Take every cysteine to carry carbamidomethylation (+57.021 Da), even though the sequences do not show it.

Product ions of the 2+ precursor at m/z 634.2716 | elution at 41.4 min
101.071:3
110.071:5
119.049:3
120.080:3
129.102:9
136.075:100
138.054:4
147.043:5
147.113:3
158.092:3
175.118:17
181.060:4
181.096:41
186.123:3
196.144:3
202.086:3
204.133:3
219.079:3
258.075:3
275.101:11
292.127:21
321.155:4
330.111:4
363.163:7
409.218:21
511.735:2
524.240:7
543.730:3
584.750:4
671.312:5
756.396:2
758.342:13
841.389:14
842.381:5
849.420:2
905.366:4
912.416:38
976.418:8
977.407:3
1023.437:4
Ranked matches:
  YQAM[Oxidation]SFDAYR [99%]
Elemental formula: C56H78N14O18S
Calculated mass: 1266.5339 Da
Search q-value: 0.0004
Source protein: NmrA-like family domain-containing protein 1 (NMRAL, A0A0K2GHQ7)
Organism: Nitrospira moscoviensis
Residues whose order the peaks leave open: Y1-Q2, A8-Y9
Fragment ions:
| m/z | ion |
|---|---|
| 101.071 | immonium Q |
| 120.080 | immonium F |
| 136.075 | immonium Y |
| 158.092 | y1-NH3 |
| 175.118 | y1 |
| 219.079 | int AM[Oxidation] |
| 275.101 | b2-NH3 |
| 292.127 | b2 |
| 321.155 | y2-NH3 |
| 363.163 | b3 |
| 409.218 | y3 |
| 524.240 | y4 |
| 543.730 | y9-H2O²⁺ |
| 671.312 | y5 |
| 758.342 | y6 |
| 905.366 | y7 |
| 912.416 | y8-CH4SO |
| 976.418 | y8 |

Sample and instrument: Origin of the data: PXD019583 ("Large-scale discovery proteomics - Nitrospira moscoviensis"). Organism(s): Nitrospira moscoviensis. Cleavage enzyme: trypsin. Instrument = Q Exactive.